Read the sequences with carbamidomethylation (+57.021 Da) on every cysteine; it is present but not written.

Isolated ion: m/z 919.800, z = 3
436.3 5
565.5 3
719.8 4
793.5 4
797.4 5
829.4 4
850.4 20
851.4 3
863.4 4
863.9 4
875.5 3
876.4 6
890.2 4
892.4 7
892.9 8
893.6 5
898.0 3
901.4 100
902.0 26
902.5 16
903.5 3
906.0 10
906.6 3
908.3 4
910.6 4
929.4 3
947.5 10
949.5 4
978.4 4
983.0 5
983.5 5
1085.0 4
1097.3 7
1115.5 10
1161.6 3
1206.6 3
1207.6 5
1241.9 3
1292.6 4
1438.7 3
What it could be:
1. MTLLCEQAPAPLILDLQGDLENFR 90%
Modifications: only the fixed ones
Chemical formula: C121H197N31O38S2
Calculated monoisotopic mass: 2756.3877 Da
Share of listed intensity explained: 28%
Peak annotations:
y3: 436.3
b13^2: 719.8
y6: 793.5
y7: 850.4
y7+i: 851.4
b7: 876.4
y16^2: 906.0
b8-18: 929.4
b8: 947.5
y8: 978.4
b18^2: 983.0
b10: 1115.5
b21^2: 1161.6
b13: 1438.7

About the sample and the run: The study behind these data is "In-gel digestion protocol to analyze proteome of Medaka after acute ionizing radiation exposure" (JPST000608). Proteolytic enzyme: trypsin. The fragment scans are low resolution (about ±0.5 m/z).